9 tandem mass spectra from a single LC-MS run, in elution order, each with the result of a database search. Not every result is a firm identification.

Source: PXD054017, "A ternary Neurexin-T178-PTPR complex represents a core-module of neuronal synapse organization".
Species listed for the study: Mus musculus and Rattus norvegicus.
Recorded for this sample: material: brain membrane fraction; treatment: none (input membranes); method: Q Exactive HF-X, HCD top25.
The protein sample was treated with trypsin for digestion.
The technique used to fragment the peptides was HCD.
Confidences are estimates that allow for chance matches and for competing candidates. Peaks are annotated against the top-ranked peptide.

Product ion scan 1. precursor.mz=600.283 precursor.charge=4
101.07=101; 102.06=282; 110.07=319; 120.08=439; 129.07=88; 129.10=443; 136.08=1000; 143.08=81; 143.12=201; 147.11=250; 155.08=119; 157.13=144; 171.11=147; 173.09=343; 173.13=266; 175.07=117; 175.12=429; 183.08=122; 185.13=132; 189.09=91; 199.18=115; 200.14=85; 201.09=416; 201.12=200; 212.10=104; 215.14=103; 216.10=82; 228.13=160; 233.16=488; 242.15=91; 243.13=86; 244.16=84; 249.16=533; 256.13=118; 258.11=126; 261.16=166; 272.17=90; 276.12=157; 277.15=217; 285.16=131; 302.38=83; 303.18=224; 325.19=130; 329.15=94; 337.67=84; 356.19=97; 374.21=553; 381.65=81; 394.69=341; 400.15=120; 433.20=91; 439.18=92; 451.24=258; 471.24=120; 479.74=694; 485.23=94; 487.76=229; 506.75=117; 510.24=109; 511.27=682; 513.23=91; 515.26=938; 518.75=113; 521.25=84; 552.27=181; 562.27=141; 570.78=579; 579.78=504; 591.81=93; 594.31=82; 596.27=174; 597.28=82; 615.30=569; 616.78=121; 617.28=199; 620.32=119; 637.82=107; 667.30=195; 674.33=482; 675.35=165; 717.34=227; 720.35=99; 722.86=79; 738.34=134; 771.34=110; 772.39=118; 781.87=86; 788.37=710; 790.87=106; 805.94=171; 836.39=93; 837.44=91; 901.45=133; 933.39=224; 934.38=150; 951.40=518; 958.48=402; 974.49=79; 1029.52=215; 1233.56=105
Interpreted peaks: nothing assigned
Match: not identified

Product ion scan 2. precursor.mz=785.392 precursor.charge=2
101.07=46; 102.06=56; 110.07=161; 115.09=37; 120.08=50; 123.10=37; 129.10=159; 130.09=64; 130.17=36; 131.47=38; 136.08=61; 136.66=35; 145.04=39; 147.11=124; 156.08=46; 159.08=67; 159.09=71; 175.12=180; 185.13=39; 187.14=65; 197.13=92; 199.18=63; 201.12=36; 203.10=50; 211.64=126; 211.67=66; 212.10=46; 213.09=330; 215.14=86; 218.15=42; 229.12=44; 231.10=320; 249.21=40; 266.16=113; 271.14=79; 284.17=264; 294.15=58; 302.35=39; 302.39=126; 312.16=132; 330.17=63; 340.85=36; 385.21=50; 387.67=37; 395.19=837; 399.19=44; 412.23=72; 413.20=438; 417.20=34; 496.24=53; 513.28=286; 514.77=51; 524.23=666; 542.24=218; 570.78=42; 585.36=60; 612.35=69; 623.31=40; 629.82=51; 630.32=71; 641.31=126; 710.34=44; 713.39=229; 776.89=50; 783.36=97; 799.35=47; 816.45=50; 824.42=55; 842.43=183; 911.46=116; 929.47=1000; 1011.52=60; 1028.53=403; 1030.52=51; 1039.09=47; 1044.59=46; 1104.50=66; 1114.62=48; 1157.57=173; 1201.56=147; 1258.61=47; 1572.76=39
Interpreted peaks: 147.11 y1, 284.17 y2, 412.23 y3, 513.28 y4, 612.35 y5, 713.39 y6, 842.43 y7, 929.47 y8, 1028.53 y9, 514.77 y9²⁺, 1157.57 y10, 1258.61 y11, 629.82 y11²⁺, 312.16 b3, 413.20 b4, 542.24 b5, 641.31 b6, 129.10 y1-H2O, 130.09 y1-NH3, 266.16 y2-H2O, 496.24 y4-NH3, 824.42 y7-H2O, 911.46 y8-H2O, 1011.52 y9-NH3, 570.78 y10-NH3²⁺, 294.15 b3-H2O, 395.19 b4-H2O, 524.23 b5-H2O, 623.31 b6-H2O, 710.34 b7-H2O, 102.06 a1, 385.21 a4, 187.14 int(LT-CO), 197.13 int(LT-H2O), 201.12 int(TV), 203.10 int(TE-CO), 213.09 int(TE-H2O), 215.14 int(LT), 229.12 int(EV), 231.10 int(TE), 330.17 int(TEV), 417.20 int(TEVS), 101.07 imm Q, 110.07 imm H, 630.32 y11²⁺ isotope
Match: ES(-18.01)LTEVSETVTQHK (uncertain, 55%) / E(-18.01)SLTEVSETVTQHK (outside chance, 35%)

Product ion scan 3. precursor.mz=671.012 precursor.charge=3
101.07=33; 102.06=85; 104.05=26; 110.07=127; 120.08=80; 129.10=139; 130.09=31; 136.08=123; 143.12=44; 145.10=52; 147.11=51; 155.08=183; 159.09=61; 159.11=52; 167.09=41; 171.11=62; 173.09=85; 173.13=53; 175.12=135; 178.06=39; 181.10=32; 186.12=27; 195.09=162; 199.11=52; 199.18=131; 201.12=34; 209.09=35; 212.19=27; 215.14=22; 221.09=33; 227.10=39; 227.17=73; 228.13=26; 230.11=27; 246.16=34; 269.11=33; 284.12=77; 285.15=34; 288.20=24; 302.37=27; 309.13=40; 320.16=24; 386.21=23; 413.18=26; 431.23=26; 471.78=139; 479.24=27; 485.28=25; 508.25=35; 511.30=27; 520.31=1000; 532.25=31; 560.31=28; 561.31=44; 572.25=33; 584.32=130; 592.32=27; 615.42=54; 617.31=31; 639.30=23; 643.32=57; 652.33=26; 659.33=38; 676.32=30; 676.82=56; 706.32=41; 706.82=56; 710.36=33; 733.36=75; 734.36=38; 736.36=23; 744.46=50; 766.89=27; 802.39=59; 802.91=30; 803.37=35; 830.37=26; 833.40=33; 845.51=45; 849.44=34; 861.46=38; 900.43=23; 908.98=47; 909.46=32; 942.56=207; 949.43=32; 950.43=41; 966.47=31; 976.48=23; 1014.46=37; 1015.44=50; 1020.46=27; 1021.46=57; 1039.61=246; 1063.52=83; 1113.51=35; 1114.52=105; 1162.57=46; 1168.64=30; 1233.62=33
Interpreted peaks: 175.12 y1, 561.31 y4, 733.36 y6, 861.46 y7, 431.23 y7²⁺, 976.48 y8, 1063.52 y9, 532.25 y9²⁺, 1162.57 y10, 1233.62 y11, 617.31 y11²⁺, 710.36 y12²⁺, 766.89 y13²⁺, 908.98 y16²⁺, 195.09 b2, 309.13 b3, 479.24 b5, 592.32 b6, 849.44 b8, 659.33 y5-NH3, 167.09 a2, 285.15 int(NVA), 110.07 imm H, 159.09 imm W, 734.36 y6 isotope
Match: GHNVALWAVSDKGDVLC(+71.04)R (favoured, 70%)

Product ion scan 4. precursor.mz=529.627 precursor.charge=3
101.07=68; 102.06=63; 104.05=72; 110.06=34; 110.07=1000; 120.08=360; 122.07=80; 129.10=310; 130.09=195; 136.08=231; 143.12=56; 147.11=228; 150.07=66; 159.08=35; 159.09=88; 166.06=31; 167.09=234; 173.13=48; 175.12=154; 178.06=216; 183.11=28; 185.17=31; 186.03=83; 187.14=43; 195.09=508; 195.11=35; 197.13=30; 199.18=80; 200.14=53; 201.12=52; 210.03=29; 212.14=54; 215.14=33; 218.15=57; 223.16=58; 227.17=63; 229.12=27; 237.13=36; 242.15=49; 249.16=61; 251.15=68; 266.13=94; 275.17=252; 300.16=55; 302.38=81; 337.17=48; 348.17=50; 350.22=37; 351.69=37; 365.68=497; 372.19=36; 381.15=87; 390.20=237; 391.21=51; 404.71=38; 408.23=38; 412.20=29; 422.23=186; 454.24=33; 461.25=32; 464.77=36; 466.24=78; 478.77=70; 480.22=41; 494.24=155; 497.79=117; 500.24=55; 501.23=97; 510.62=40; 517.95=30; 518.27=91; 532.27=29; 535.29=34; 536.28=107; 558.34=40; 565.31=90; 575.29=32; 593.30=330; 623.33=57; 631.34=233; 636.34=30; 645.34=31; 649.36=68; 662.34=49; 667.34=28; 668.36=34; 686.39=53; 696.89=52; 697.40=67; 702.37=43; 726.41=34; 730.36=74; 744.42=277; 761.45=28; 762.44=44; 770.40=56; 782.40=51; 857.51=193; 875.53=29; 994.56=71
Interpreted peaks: 147.11 y1, 218.15 y2, 275.17 y3, 390.20 y4, 631.34 y6, 744.42 y7, 857.51 y8, 994.56 y9, 497.79 y9²⁺, 696.89 y13²⁺, 510.62 y14³⁺, 195.09 b2, 266.13 b3, 381.15 b4, 494.24 b5, 593.30 b6, 730.36 b7, 365.68 b7²⁺, 422.23 b8²⁺, 478.77 b9²⁺, 129.10 y1-H2O, 130.09 y1-NH3, 200.14 y2-H2O, 201.12 y2-NH3, 372.19 y4-H2O, 501.23 y5-NH3, 575.29 b6-H2O, 167.09 a2, 466.24 a5, 565.31 a6, 702.37 a7, 199.18 int(LL-CO), 223.16 int(HL-CO), 227.17 int(LL), 229.12 int(DI), 237.13 int(VH), 242.15 int(LQ), 251.15 int(HL), 300.16 int(ADI), 350.22 int(IVH), 101.07 imm Q, 110.07 imm H, 391.21 y4 isotope, 697.40 y13²⁺ isotope
Match: GHADIVHLLLQN(+0.98)GAK (secure, 99%)
Chemical formula: C70H115N21O21

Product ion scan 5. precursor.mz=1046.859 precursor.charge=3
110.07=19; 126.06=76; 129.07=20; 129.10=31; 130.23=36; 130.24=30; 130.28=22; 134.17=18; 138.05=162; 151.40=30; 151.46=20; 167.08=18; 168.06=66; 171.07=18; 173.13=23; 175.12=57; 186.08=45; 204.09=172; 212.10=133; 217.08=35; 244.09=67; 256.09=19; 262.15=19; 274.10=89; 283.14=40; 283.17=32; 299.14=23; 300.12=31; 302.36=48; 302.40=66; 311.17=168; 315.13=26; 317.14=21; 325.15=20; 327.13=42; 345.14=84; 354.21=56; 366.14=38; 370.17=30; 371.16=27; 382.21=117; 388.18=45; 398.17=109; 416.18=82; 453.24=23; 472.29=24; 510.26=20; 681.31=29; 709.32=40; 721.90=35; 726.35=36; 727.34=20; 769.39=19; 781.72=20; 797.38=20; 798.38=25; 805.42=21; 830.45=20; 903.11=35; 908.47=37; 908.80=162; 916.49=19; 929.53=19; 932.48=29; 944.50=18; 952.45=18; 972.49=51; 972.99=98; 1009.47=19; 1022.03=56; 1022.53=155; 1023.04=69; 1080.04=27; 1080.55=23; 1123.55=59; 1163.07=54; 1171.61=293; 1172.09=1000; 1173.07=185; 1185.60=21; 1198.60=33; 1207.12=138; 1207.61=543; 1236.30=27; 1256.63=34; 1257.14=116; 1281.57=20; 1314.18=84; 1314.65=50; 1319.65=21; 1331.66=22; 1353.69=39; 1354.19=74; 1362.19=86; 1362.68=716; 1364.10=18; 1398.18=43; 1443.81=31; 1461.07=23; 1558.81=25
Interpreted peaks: 175.12 y1, 262.15 y2, 472.29 y4, 830.45 y7, 721.90 y12²⁺, 972.49 y19²⁺, 1022.03 y20²⁺, 1171.61 y23²⁺, 1207.12 y24²⁺, 1256.63 y25²⁺, 1362.19 y27²⁺, 217.08 b2, 274.10 b3, 345.14 b4, 416.18 b5, 726.35 b8, 797.38 b9, 1163.07 y23-NH3²⁺, 1198.60 y24-NH3²⁺, 1353.69 y27-NH3²⁺, 256.09 b3-H2O, 327.13 b4-H2O, 398.17 b5-H2O, 709.32 b8-NH3, 317.14 a4, 388.18 a5, 769.39 a9, 244.09 int(DGA), 283.14 int(APN), 300.12 int(PSD), 311.17 int(PNV), 315.13 int(DGAA), 371.16 int(APSD), 382.21 int(APNV), 727.34 b8 isotope, 972.99 y19²⁺ isotope, 1354.19 y27-NH3²⁺ isotope
Match: TDGAAPNVAPSDVGGGGGTN(+0.98)RELTITWAPLSR (uncertain, 40%)

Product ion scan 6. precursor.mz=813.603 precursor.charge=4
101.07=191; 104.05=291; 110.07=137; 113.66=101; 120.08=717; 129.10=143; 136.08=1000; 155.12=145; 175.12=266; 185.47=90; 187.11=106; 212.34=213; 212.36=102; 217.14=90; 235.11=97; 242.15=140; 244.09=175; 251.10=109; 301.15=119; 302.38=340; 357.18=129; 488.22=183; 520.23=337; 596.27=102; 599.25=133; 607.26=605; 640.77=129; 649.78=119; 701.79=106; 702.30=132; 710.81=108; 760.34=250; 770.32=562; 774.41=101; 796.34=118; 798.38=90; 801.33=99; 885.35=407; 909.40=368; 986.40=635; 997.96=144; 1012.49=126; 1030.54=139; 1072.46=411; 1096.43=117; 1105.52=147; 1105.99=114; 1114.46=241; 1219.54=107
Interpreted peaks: 175.12 y1, 520.23 y4, 607.26 y5, 770.32 y6, 885.35 y7, 986.40 y8, 1114.46 y9, 801.33 y13²⁺, 187.11 b2, 909.40 b9, 1072.46 b10, 1219.54 b11, 710.81 b13²⁺, 760.34 b14²⁺, 702.30 b13-NH3²⁺, 235.11 int(FS), 242.15 int(LQ), 244.09 int(QD), 251.10 int(YS), 301.15 int(SNV), 357.18 int(LQD), 488.22 int(MLQD), 101.07 imm Q, 104.05 imm M, 110.07 imm H, 120.08 imm F, 136.08 imm Y
Match: VSQGHN(+0.98)GDLYFSNVMLQDMQTDYSC(+57.02)NAR (probable, 90%) / VSQ(+0.98)GHNGDLYFSNVMLQDMQTDYSC(+57.02)NAR (outside chance, 5%)
Chemical formula: C135H203N39O49S3

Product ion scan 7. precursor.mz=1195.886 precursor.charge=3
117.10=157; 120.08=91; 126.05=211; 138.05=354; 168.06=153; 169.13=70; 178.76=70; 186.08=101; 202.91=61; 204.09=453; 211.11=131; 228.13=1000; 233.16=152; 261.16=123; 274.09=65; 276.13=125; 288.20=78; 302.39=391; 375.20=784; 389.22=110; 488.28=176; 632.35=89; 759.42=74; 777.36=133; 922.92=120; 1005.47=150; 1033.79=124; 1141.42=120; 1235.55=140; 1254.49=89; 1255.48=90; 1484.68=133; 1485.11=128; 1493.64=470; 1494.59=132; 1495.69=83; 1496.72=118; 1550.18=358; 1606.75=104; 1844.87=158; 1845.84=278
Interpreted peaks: 777.36 y5, 1005.47 y7, 1235.55 y9, 1495.69 y11, 1844.87 y14, 922.92 y14²⁺, 228.13 b2, 375.20 b3, 488.28 b4, 759.42 b7, 1484.68 y24-NH3²⁺, 211.11 b2-NH3, 389.22 int(QFI), 120.08 imm F, 1845.84 y14 isotope
Match: VQFILGTEDDDEEHLPHDLFTELDE(+14.02)IC(+57.02)WR (uncertain, 40%)

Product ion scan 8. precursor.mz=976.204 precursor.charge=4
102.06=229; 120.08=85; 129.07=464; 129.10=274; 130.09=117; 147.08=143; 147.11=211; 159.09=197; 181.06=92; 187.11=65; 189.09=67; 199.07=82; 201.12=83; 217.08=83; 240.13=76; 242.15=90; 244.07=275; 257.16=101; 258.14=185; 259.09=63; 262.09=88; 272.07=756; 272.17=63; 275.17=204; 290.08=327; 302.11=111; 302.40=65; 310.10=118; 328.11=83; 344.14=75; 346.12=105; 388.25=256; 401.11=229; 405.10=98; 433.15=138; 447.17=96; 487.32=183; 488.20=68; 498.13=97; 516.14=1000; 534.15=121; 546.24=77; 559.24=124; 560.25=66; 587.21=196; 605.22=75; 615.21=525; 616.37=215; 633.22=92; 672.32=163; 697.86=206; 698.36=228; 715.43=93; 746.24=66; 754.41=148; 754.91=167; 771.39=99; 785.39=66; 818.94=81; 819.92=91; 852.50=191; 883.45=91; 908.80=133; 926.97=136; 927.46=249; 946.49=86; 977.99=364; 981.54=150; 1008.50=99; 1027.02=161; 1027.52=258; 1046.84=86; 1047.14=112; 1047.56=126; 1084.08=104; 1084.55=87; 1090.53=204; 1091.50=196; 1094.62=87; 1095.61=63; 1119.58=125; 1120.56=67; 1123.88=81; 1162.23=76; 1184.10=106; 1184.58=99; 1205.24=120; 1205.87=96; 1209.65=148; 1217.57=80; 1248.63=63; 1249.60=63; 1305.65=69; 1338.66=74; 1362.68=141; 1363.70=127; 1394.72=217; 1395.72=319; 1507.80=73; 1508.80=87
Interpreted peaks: 147.11 y1, 275.17 y2, 388.25 y3, 487.32 y4, 616.37 y5, 715.43 y6, 852.50 y7, 981.54 y8, 1094.62 y9, 1209.65 y10, 1395.72 y12, 698.36 y12²⁺, 1508.80 y13, 754.91 y13²⁺, 927.46 y16²⁺, 977.99 y17²⁺, 1027.52 y18²⁺, 1084.08 y19²⁺, 1119.58 y20²⁺, 1184.10 y21²⁺, 1305.65 y23²⁺, 1362.68 y24²⁺, 908.80 y24³⁺, 946.49 y25³⁺, 1008.50 y26³⁺, 1046.84 y27³⁺, 1090.53 y28³⁺, 290.08 b2, 534.15 b4, 633.22 b5, 129.10 y1-H2O, 130.09 y1-NH3, 257.16 y2-H2O, 258.14 y2-NH3, 272.07 b2-H2O, 401.11 b3-H2O, 516.14 b4-H2O, 615.21 b5-H2O, 746.24 b6-H2O, 102.06 a1, 262.09 a2, 605.22 a5, 189.09 int(TS), 199.07 int(SE-H2O), 201.12 int(VT), 217.08 int(SE), 242.15 int(LQ), 259.09 int(EE), 302.11 int(DW), 328.11 int(SEE-H2O), 344.14 int(EDV), 346.12 int(SEE), 405.10 int(C(+57.02)ED), 433.15 int(MDW), 447.17 int(TSEE), 546.24 int(MDWI), 159.09 imm W, 1095.61 y9 isotope
Match: EC(+57.02)EDVMDWINDKEAIVTSEELGQ(+0.98)DLEHVEVLQK (favoured, 65%)

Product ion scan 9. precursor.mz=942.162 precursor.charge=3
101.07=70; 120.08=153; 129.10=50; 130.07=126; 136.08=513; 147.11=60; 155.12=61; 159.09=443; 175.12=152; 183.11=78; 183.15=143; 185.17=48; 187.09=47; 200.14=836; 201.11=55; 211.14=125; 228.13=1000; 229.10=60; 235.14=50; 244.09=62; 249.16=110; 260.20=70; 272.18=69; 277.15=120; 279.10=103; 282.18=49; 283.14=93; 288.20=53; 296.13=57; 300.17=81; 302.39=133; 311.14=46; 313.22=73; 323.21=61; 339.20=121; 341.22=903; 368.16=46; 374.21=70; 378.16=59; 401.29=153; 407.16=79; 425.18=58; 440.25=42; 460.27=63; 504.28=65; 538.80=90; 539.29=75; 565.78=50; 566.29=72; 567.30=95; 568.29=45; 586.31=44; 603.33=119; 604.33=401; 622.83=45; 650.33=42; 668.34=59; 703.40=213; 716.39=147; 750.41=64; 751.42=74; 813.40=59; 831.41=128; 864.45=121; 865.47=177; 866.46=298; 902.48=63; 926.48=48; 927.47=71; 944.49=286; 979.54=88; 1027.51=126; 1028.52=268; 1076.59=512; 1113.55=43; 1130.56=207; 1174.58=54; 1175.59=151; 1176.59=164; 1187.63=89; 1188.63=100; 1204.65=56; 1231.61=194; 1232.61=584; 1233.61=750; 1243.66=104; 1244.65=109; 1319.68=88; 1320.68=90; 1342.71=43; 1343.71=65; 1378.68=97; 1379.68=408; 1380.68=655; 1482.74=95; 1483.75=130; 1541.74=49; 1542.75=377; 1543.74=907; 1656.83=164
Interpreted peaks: 147.11 y1, 260.20 y2, 460.27 y4, 604.33 y6, 703.40 y7, 866.46 y8, 979.54 y9, 1076.59 y10, 538.80 y10²⁺, 1204.65 y11, 1319.68 y12, 1482.74 y13, 229.10 b2, 567.30 b5, 668.34 b6, 831.41 b7, 944.49 b8, 1130.56 b9, 1243.66 b10, 1342.71 b11, 129.10 y1-H2O, 586.31 y6-H2O, 1187.63 y11-NH3, 650.33 b6-H2O, 813.40 b7-H2O, 926.48 b8-H2O, 927.47 b8-NH3, 1113.55 b9-NH3, 201.11 a2, 539.29 a5, 339.20 int(PLQ), 374.21 int(PLY), 378.16 int(VYD), 407.16 int(YDQ), 440.25 int(PLQT), 716.39 int(PLQTYI), 101.07 imm Q, 136.08 imm Y, 159.09 imm W, 1188.63 y11-NH3 isotope, 1244.65 b10 isotope, 1320.68 y12 isotope, 1343.71 b11 isotope, 1483.75 y13 isotope
Match: PMPLQTYIWLVYDQPLYVGSAELK (secure, 99%)
Chemical formula: C135H202N28O36S | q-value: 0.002